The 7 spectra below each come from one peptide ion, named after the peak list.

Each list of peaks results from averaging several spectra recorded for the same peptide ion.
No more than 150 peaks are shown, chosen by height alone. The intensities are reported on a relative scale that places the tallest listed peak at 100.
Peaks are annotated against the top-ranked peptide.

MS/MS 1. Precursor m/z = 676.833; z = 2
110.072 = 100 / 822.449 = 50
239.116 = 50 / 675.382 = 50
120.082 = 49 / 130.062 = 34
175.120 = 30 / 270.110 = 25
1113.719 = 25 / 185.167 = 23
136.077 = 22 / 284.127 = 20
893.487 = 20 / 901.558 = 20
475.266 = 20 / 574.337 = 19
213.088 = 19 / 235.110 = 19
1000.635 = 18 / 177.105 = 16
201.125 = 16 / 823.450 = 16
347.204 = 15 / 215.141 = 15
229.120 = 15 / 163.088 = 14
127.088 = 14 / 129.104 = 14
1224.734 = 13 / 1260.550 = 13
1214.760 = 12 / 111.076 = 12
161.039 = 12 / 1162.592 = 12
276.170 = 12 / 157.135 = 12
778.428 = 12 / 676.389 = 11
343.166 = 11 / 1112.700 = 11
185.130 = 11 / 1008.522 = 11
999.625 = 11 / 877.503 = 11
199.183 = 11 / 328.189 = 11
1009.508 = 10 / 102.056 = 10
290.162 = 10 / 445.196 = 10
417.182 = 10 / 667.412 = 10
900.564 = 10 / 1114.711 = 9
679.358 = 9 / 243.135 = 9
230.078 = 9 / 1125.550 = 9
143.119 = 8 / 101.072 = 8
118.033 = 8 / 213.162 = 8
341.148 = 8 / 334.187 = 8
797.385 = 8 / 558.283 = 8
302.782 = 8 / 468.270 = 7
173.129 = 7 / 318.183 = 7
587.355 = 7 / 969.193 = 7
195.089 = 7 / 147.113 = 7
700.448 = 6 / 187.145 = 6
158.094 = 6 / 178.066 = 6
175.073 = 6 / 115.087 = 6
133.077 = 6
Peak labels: 822.449 is y7 | 120.082 is F immonium | 175.120 is y1 | 270.110 is int GPD | 284.127 is int PDA | 893.487 is y8 | 475.266 is y4 | 574.337 is y5 | 823.450 is y7 M+1 | 347.204 is y3 | 163.088 is a1 | 1162.592 is y11 | 276.170 is y2 | 1008.522 is y9 | 101.072 is Q immonium | 341.148 is int GPDA | 158.094 is y1-NH3
Possible identities:
  [+43.0058]-FGPDAFTVQATR (99%)
Theoretical neutral mass: 1351.6521 Da
Explained intensity: 27%
Organism: Escherichia coli

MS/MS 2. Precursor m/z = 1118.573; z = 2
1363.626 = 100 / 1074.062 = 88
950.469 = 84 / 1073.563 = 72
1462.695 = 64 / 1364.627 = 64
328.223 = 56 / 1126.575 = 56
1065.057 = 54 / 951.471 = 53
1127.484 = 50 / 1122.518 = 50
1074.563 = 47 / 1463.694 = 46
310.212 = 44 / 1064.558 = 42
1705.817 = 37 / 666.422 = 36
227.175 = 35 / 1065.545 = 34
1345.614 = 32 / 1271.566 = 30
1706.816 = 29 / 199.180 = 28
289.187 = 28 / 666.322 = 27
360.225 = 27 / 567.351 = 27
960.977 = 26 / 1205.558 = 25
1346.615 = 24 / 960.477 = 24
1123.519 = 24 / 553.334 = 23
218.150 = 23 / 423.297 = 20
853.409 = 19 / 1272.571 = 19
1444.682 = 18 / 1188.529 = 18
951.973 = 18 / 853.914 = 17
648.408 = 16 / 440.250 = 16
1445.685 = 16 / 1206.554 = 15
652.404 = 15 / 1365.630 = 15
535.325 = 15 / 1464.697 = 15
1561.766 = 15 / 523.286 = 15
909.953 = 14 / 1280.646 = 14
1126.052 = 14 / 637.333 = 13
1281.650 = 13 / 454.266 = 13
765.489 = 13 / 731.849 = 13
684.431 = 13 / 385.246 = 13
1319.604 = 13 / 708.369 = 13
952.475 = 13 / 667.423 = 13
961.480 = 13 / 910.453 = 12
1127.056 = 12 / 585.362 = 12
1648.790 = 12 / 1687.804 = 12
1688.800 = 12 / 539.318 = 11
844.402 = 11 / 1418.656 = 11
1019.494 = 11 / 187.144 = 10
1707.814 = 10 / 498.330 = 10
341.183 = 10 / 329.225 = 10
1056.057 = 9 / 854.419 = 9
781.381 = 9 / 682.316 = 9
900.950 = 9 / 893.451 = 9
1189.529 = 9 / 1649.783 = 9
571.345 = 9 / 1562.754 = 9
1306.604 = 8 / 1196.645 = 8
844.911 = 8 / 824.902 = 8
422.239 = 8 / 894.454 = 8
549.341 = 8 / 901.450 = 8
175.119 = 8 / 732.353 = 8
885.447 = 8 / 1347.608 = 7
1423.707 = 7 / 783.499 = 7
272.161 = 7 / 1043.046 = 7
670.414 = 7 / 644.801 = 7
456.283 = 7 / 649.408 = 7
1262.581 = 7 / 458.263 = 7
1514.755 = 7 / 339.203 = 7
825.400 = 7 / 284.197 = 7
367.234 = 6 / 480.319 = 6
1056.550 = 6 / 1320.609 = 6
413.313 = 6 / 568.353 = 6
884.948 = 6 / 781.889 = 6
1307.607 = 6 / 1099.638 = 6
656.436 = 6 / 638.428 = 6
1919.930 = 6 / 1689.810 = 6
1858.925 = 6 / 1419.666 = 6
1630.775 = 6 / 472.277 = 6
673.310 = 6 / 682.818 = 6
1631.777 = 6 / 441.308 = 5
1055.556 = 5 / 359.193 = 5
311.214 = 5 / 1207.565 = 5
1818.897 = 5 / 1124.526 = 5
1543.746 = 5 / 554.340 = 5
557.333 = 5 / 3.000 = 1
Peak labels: 950.469 is y10 | 328.223 is b3 | 951.471 is y10 M+1 | 310.212 is b3-H2O | 666.422 is b7-H2O | 227.175 is b2 | 199.180 is a2 | 289.187 is y3 | 360.225 is y4 | 567.351 is b6-H2O | 218.150 is y2 | 423.297 is b4-H2O | 523.286 is y5 | 637.333 is y6 | 765.489 is b8-H2O | 684.431 is b7 | 385.246 is int ITIG | 708.369 is y7 | 952.475 is y10 M+2 | 667.423 is b7-H2O M+1 | 585.362 is b6 | 498.330 is b5 | 329.225 is b3 M+1 | 893.451 is y9 | 894.454 is y9 M+1 | 783.499 is b8 | 272.161 is y3-NH3 | 480.319 is b5-H2O | 413.313 is a4 | 568.353 is b6-H2O M+1 | 656.436 is a7 | 1858.925 is b19-H2O | 441.308 is b4 | 359.193 is int TIGS | 311.214 is b3-H2O M+1
Possible identities:
  IITIGSVVGTM[+43.0058]GNGGQANYAAAK (99%)
Theoretical neutral mass: 2235.1318 Da
Explained intensity: 26%
Organism: Escherichia coli

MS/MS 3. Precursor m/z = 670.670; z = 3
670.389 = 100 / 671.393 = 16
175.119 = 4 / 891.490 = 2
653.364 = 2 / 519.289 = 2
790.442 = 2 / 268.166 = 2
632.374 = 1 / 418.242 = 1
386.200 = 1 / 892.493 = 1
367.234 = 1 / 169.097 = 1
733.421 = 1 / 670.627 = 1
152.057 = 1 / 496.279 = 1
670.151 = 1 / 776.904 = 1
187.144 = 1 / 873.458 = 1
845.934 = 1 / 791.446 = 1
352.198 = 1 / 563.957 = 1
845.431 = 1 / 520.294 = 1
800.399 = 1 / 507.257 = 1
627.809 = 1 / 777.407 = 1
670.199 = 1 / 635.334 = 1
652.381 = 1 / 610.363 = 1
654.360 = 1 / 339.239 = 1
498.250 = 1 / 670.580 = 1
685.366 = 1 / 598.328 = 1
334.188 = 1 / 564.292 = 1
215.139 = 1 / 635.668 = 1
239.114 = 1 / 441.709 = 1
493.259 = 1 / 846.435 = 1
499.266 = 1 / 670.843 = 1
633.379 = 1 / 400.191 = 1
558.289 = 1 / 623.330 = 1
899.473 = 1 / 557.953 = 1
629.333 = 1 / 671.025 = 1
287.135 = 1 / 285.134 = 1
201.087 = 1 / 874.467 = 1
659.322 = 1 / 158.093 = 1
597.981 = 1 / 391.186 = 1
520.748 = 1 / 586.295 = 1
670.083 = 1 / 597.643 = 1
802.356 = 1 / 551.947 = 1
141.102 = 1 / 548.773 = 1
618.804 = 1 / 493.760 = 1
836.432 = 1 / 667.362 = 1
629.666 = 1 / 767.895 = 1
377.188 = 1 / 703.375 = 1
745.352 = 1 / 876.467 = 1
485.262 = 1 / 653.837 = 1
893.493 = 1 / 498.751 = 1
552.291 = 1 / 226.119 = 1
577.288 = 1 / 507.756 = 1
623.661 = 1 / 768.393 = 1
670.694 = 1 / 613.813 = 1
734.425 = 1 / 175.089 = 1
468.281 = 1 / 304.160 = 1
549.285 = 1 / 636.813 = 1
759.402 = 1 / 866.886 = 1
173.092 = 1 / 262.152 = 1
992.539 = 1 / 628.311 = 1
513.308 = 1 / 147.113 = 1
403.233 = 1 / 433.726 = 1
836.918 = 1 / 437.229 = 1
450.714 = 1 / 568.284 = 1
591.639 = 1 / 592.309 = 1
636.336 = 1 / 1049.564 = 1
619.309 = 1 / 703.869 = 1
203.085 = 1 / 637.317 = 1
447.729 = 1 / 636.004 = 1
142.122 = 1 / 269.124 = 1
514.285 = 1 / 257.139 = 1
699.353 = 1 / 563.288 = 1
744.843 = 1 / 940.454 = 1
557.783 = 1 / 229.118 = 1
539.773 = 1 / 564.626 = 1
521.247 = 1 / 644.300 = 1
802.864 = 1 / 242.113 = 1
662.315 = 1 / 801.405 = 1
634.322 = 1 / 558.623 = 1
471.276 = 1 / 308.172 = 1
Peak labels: 175.119 is y1 | 891.490 is y9 | 519.289 is y5 | 790.442 is y8 | 632.374 is y6 | 418.242 is y4 | 892.493 is y9 M+1 | 733.421 is y7 | 187.144 is a2 | 791.446 is y8 M+1 | 352.198 is b3 | 520.294 is y5 M+1 | 685.366 is b6 | 334.188 is b3-H2O | 215.139 is b2 | 239.114 is int TH | 499.266 is b4 | 633.379 is y6 M+1 | 285.134 is int HF | 158.093 is y1-NH3 | 667.362 is b6-H2O | 893.493 is y9 M+2 | 734.425 is y7 M+1 | 262.152 is y2 | 992.539 is y10 | 1049.564 is y11 | 257.139 is int HF-CO | 940.454 is y18-NH3^2 | 471.276 is a4
Possible identities:
  ITHFVSS[+42.0106]M[+15.9949]GTTGTITGVSR (99%)
Theoretical neutral mass: 2008.9888 Da
Explained intensity: 12%
Organism: Escherichia coli

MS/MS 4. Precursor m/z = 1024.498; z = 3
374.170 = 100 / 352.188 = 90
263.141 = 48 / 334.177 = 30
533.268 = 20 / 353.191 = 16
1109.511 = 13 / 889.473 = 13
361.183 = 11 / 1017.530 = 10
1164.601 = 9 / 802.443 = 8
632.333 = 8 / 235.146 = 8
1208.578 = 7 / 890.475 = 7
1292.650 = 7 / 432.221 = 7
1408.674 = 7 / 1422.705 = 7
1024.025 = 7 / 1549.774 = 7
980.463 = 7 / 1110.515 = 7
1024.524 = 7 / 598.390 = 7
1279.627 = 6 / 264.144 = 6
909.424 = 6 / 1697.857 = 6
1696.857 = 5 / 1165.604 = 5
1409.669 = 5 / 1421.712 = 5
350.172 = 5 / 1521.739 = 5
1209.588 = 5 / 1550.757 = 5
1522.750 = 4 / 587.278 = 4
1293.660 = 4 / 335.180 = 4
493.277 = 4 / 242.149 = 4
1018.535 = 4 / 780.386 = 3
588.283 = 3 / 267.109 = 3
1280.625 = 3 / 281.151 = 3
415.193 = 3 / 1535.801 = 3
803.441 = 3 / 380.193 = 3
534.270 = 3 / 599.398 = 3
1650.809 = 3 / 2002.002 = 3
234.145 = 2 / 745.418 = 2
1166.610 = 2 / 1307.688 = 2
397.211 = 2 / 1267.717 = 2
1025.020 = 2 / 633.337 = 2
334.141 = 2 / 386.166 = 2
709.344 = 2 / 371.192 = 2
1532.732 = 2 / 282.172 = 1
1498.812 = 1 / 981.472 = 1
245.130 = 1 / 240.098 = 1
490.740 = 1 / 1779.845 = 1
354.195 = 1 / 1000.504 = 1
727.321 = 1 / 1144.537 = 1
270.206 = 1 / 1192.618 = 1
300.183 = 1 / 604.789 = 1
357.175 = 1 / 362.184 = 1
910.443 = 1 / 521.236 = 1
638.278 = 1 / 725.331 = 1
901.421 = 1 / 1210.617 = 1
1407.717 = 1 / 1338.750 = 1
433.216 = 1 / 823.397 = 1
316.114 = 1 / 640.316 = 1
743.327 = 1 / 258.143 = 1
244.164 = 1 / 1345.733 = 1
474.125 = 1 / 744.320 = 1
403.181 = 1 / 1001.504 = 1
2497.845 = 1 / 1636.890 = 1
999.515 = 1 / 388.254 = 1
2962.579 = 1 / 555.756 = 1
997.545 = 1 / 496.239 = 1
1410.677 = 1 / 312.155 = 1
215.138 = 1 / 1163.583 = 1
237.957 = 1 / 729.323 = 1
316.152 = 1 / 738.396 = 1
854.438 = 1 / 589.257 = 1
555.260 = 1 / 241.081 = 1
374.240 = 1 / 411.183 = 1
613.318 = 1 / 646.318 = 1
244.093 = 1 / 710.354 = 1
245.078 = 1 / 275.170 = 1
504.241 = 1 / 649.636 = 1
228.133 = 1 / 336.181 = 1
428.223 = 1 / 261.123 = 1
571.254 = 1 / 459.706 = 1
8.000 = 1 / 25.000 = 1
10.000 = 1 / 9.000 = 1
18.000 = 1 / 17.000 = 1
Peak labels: 533.268 is y5 | 1109.511 is b10 | 889.473 is y9 | 361.183 is y3 | 1017.530 is y10 | 1164.601 is y11 | 802.443 is y8 | 632.333 is y6 | 1208.578 is b11 | 890.475 is y9 M+1 | 1292.650 is y12 | 432.221 is y4 | 1408.674 is b13 | 1422.705 is y13 M+1 | 980.463 is b9 | 1110.515 is b10 M+1 | 1279.627 is b12 | 909.424 is b8 | 1165.604 is y11 M+1 | 1409.669 is b13 M+1 | 1421.712 is y13 | 1521.739 is b14 | 1209.588 is b11 M+1 | 1550.757 is y14 | 1522.750 is b14 M+1 | 1293.660 is y12 M+1 | 493.277 is b4 | 1018.535 is y10 M+1 | 780.386 is b7 | 267.109 is b2 | 1280.625 is b12 M+1 | 415.193 is y4-NH3 | 803.441 is y8 M+1 | 380.193 is b3 | 534.270 is y5 M+1 | 1650.809 is b15 | 745.418 is y7 | 1166.610 is y11 M+2 | 633.337 is y6 M+1 | 709.344 is b6 | 371.192 is int AEVA | 1532.732 is y14-H2O | 981.472 is b9 M+1 | 490.740 is b9^2 | 1779.845 is b16 | 1000.504 is y10-NH3 | 604.789 is b11^2 | 362.184 is y3 M+1 | 910.443 is b8 M+1 | 823.397 is y15-H2O^2 | 640.316 is b12^2 | 258.143 is int SGL | 1001.504 is y10-NH3 M+1 | 999.515 is y10-H2O | 555.756 is b10^2 M+1 | 1410.677 is b13 M+2 | 555.260 is b10^2 | 710.354 is b6 M+1
Possible identities:
  HEIISEAEAEVAEIQ[+0.9840]EQFQSGLVTAGER (99%)
Theoretical neutral mass: 3070.4731 Da
Explained intensity: 37%
Organism: Escherichia coli

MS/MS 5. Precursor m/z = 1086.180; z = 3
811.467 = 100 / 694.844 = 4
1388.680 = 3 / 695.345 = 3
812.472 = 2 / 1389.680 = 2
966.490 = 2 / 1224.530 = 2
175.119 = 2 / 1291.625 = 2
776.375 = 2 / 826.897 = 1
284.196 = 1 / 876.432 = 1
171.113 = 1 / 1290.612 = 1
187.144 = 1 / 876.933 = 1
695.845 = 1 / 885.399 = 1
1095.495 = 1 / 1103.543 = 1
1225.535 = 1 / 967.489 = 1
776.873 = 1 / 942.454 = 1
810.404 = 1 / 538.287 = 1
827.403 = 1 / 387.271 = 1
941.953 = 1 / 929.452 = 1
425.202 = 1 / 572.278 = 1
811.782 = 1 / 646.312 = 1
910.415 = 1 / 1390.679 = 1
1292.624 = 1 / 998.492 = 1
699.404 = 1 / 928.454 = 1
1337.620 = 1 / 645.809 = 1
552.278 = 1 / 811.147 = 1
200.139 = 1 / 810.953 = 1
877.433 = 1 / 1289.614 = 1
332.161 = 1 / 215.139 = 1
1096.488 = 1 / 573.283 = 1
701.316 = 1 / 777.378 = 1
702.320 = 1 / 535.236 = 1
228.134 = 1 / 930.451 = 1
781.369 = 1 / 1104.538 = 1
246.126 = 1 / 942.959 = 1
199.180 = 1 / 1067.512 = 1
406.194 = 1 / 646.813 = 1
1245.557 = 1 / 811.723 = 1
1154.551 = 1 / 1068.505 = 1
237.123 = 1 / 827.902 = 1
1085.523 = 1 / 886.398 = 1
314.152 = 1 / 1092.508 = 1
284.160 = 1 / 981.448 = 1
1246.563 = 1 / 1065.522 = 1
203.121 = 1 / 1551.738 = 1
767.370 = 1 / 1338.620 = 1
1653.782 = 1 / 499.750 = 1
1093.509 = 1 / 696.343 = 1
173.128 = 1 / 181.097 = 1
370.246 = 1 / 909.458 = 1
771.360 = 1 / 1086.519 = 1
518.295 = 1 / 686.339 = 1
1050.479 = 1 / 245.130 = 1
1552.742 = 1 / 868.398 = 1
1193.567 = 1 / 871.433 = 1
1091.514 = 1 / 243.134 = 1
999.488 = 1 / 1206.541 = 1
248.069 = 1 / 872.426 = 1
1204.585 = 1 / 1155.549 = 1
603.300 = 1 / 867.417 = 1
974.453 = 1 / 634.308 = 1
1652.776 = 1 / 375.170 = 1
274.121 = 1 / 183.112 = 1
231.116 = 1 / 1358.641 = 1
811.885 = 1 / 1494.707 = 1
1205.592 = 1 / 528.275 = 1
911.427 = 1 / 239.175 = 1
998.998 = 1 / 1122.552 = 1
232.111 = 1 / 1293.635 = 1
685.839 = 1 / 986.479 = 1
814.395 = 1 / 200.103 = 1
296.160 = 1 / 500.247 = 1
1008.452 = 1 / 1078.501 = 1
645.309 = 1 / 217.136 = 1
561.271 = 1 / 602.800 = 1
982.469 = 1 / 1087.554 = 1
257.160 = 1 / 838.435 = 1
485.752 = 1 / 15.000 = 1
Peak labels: 694.844 is y12^2 | 1388.680 is y12 | 695.345 is y12^2 M+1 | 1389.680 is y12 M+1 | 966.490 is y8 | 175.119 is y1 | 1291.625 is y11 | 776.375 is y13^2 | 826.897 is y14^2 | 876.432 is y15^2 | 876.933 is y15^2 M+1 | 695.845 is y12^2 M+2 | 885.399 is b9 | 1103.543 is y9 | 967.489 is y8 M+1 | 776.873 is y13^2 M+1 | 810.404 is y6 | 827.403 is y14^2 M+1 | 646.312 is y11^2 | 1390.679 is y12 M+2 | 1292.624 is y11 M+1 | 998.492 is b10 | 552.278 is y9^2 | 200.139 is b2 | 877.433 is y15^2 M+2 | 777.378 is y13^2 M+2 | 1104.538 is y9 M+1 | 1067.512 is b11-H2O | 646.813 is y11^2 M+1 | 1245.557 is b12 | 1068.505 is b11-H2O M+1 | 827.902 is y14^2 M+2 | 886.398 is b9 M+1 | 1246.563 is b12 M+1 | 1551.738 is y13 | 767.370 is y13-H2O^2 | 1653.782 is y14 M+1 | 499.750 is b10^2 | 696.343 is y12^2 M+3 | 909.458 is y7 | 771.360 is b8 | 518.295 is y4 | 686.339 is y12-H2O^2 M+1 | 1552.742 is y13 M+1 | 999.488 is b10 M+1 | 1204.585 is y10 | 603.300 is y10^2 M+1 | 974.453 is b18-H2O^2 | 1652.776 is y14 | 183.112 is b2-NH3 | 1358.641 is b13 | 1205.592 is y10 M+1 | 528.275 is b5 | 1293.635 is y11 M+2 | 685.839 is y12-H2O^2 | 500.247 is b10^2 M+1 | 602.800 is y10^2
Possible identities:
  AKAEQAGDNLSC[+57.0215]IM[+15.9949]VTYPSTHGVYEETIR (90%)
Theoretical neutral mass: 3255.5176 Da
Explained intensity: 24%
Organism: Escherichia coli

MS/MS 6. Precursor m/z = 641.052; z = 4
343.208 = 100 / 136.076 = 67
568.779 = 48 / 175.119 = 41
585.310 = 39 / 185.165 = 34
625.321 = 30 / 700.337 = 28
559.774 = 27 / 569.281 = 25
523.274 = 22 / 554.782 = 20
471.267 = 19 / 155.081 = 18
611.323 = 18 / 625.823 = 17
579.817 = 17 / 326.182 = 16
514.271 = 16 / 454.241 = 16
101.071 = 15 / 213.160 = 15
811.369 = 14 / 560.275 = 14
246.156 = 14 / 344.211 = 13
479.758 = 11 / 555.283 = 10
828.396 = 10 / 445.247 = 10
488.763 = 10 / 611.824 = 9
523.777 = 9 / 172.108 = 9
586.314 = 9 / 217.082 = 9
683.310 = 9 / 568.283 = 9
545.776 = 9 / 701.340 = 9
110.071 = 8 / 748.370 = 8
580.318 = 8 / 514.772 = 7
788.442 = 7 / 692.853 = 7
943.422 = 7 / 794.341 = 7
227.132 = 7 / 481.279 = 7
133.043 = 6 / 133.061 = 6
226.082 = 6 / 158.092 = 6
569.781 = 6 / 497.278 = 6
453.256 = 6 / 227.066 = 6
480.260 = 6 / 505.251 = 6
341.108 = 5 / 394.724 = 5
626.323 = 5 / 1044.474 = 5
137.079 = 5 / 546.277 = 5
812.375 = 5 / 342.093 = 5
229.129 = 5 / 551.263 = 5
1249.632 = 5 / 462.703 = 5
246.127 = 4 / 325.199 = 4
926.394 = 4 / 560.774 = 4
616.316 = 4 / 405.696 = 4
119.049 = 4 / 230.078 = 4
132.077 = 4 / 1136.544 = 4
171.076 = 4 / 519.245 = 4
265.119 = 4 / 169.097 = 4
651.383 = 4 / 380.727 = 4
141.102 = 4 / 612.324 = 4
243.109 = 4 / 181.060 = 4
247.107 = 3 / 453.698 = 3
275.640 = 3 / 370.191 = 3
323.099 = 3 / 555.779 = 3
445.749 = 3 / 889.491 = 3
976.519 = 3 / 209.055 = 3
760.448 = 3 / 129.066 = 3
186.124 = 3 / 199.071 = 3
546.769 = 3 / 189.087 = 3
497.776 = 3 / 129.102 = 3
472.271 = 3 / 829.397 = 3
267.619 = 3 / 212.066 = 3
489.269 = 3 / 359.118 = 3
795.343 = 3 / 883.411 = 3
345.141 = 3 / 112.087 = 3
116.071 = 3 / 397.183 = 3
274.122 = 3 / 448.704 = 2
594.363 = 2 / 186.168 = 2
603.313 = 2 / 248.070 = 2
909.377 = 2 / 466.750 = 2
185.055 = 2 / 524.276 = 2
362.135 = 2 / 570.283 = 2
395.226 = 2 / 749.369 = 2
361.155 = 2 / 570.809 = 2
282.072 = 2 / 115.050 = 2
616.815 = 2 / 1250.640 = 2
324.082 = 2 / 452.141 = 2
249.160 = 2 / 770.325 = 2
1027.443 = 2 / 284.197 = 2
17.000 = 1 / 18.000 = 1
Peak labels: 343.208 is y3 | 136.076 is Y immonium | 175.119 is y1 | 585.310 is y5 | 185.165 is a2 | 700.337 is y6 | 471.267 is y4 | 326.182 is y3-NH3 | 101.071 is Q immonium | 213.160 is b2 | 811.369 is y7-NH3 | 246.156 is y2 | 344.211 is y3 M+1 | 828.396 is y7 | 172.108 is y3^2 | 586.314 is y5 M+1 | 217.082 is int TD | 683.310 is y6-NH3 | 568.283 is y5-NH3 | 701.340 is y6 M+1 | 110.071 is H immonium | 943.422 is y8 | 133.043 is C(cam) immonium | 158.092 is y1-NH3 | 453.256 is y4-H2O | 1044.474 is y9 | 137.079 is Y immonium M+1 | 812.375 is y7-NH3 M+1 | 229.129 is y2-NH3 | 246.127 is int C[+57.0215]L-CO | 325.199 is y3-H2O | 926.394 is y8-NH3 | 405.696 is y7-H2O^2 | 230.078 is int DN | 265.119 is int YT | 169.097 is int PA | 141.102 is int PA-CO | 243.109 is int NQ | 247.107 is int YT-H2O | 199.071 is int TD-H2O | 189.087 is int TD-CO | 472.271 is y4 M+1 | 829.397 is y7 M+1 | 359.118 is int DQD | 345.141 is int TDQ | 112.087 is R-NH3 immonium | 274.122 is int C[+57.0215]L | 186.168 is a2 M+1 | 248.070 is int SC[+57.0215] | 361.155 is int SC[+57.0215]L | 115.050 is int GG | 1027.443 is y9-NH3 | 284.197 is b3
Possible identities:
  LVAMGGIGHT[+57.0215]SC[+57.0215]LYTDQDNQPAR (90%)
Theoretical neutral mass: 2560.1799 Da
Explained intensity: 48%
Organism: Escherichia coli

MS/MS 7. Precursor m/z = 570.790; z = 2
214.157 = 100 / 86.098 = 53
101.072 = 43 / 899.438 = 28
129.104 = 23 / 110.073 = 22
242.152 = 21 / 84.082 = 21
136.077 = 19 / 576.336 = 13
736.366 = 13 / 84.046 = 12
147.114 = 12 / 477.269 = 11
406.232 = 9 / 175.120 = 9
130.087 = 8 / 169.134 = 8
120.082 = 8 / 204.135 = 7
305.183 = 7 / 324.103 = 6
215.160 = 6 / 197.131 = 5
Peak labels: 214.157 is a2 | 86.098 is L/I immonium | 101.072 is a1 | 899.438 is y8 | 129.104 is y1-H2O | 242.152 is b2 | 84.082 is K-NH3 immonium | 136.077 is Y immonium | 576.336 is y6 | 736.366 is y7 | 147.114 is y1 | 477.269 is y5 | 406.232 is y4 | 130.087 is y1-NH3 | 204.135 is y2 | 305.183 is y3 | 324.103 is int YC[+57.0215] | 215.160 is a2 M+1
Possible identities:
  [+57.0215]-ALYC[+57.0215]VATTGK (99%)
Theoretical neutral mass: 1139.5645 Da
Explained intensity: 86%
Organism: Escherichia coli

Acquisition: organism=Escherichia coli. MS/MS fragmentation: HCD.